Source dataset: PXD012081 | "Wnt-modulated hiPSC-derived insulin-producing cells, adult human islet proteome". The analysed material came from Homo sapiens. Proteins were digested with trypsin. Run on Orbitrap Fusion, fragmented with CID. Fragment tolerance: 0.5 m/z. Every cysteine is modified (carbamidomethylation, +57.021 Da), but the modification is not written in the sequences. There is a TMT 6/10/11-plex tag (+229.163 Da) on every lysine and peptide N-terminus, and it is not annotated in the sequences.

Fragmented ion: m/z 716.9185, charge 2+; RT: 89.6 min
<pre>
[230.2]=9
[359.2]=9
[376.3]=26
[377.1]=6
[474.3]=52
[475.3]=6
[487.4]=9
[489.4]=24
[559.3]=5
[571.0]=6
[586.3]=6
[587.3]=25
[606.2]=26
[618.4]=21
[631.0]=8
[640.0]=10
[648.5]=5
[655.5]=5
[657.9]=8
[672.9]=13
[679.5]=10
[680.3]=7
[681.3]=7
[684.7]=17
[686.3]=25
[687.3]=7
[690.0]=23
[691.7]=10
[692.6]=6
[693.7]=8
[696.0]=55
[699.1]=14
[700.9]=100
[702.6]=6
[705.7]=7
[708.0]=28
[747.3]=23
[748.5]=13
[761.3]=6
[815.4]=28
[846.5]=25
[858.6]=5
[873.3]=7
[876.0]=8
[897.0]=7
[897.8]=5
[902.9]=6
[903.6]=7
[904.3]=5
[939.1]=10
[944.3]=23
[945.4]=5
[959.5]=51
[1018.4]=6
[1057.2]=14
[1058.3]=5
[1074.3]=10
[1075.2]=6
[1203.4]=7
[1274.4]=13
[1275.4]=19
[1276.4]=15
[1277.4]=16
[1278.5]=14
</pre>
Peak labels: y1 +K at 376.3; y2 +I at 489.4; y3 +E at 618.4; y4 +E at 747.3; y5 +V at 846.5; y6 +L at 959.5; b1 +E at 359.2; b2 +D at 474.3; b3 +L at 587.3; b4 +V at 686.3; b5 +E at 815.4; b6 +E at 944.3; a3 at 559.3; precursor-H2O(2+) at 708.0; y1+i at 377.1; b2+i at 475.3; b4+i at 687.3; y4+i at 748.5; b6+i at 945.4
Putative peptide: EDLVEEIK
Confidence in the match: 99%
Other contenders: nothing close
Formula: C58[13C]8H111N11[15N]2O21
Mass error: -0.1 ppm
Share of listed intensity explained: 42%
Backbone bonds with an ion: 7 of 7
Precursor neutral mass: 1431.822 Da
Stretches of unproven order: none